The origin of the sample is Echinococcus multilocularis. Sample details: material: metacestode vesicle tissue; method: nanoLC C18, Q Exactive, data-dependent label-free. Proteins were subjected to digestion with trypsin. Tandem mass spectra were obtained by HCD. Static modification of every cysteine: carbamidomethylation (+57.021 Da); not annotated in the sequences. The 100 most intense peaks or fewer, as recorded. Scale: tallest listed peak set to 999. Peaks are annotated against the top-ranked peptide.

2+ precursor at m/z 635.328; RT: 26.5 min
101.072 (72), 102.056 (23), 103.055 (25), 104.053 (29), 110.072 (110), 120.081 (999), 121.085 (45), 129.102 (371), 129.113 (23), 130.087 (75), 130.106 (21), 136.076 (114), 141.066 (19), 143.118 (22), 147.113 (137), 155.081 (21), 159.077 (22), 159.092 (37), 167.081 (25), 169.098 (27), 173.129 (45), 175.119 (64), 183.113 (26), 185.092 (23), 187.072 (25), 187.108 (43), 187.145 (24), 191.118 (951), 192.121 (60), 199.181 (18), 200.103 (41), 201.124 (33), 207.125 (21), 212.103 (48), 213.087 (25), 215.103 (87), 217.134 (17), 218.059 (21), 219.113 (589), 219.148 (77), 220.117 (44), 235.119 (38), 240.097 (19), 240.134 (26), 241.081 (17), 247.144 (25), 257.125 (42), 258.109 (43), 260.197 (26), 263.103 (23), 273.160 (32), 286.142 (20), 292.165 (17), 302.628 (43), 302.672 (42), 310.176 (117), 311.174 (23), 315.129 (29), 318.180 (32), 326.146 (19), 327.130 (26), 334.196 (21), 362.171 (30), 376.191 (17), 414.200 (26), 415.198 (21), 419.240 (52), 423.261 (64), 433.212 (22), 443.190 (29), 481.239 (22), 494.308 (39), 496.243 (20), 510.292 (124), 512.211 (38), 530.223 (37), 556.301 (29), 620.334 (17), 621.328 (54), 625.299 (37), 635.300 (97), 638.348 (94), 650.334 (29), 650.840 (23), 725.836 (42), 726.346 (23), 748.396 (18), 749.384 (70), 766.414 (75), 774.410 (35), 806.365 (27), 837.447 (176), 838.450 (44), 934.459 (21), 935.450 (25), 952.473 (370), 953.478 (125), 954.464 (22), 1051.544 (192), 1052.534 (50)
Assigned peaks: y1 +K (147.113) | y2 +Y (310.176) | y3 +L (423.261) | y4 +S (510.292) | y5 +Q (638.348) | y6 +Q (766.414) | y7 +A (837.447) | y8 +D (952.473) | y9 +V (1051.544) | b2 +AF (219.113) | b3 +V (318.180) | b4 +D (433.212) | y1-18 (129.102) | y1-17 (130.087) | y2-18 (292.165) | y5-17 (621.328) | y6-18 (748.396) | y6-17 (749.384) | y8-18 (934.459) | y8-17 (935.450) | b4-18 (415.198) | a2 (191.118) | int DA-28 (159.077) | int SL-28 (173.129) | int SL-18 (183.113) | int DA (187.072) | int VD-28 (187.108) | int AQ (200.103) | int SL (201.124) | int VD (215.103) | int FV-28 (219.148) | int FV (247.144) | int QQ (257.125) | int VDA (286.142) | int DAQ (315.129) | int FVD (362.171) | int VDAQ (414.200) | int DAQQ (443.190) | immonium Q (101.072) | immonium F (120.081) | immonium Y (136.076) | immonium F isotope (121.085) | y1-18 isotope (130.106) | a2 isotope (192.121) | b2 isotope (220.117) | y7 isotope (838.450) | y8 isotope (953.478)
Matches:
- AFVDAQQSLYK (secure, 99%)
PTMs: none; Elemental formula: C58H88N14O18; Calculated mass: 1268.6401 Da; Matched intensity: 77%; Backbone bonds with an ion: 9 of 10; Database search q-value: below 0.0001; Order not shown by the fragments: A1-F2